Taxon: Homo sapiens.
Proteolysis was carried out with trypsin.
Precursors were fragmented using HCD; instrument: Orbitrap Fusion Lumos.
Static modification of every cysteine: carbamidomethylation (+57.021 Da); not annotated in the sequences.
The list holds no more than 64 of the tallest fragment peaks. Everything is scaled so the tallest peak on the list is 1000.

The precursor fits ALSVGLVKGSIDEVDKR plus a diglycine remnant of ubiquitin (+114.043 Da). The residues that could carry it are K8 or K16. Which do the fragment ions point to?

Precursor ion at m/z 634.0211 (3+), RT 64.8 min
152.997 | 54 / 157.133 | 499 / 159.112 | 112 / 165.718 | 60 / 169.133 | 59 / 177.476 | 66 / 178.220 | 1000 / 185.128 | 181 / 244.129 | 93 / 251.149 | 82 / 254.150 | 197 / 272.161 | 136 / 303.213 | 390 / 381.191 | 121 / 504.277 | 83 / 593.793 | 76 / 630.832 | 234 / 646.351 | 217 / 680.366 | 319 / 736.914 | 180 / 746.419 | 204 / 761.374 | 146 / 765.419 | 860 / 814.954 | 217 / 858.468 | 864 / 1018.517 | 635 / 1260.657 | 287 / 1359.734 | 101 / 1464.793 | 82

The site turns out to be K8: ALSVGLVK[+114.0429]GSIDEVDKR. Localization to K8 is in line with y2 at 303.213, y5 at 646.351 and y9 at 1018.517; localization to K16 is not.

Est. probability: 99%
Ion assignments: y2 = 303.213; y5 = 646.351; y6 = 761.374; y6++ = 381.191; y9 = 1018.517; y10 = 1260.657; y10++ = 630.832; y11 = 1359.734; y11++ = 680.366; y12++ = 736.914; y13++ = 765.419; y14++ = 814.954; y15++ = 858.468; b2 = 185.128; b3 = 272.161; b3-H2O = 254.150; b14-H2O = 1464.793; a2 = 157.133; internal-DK = 244.129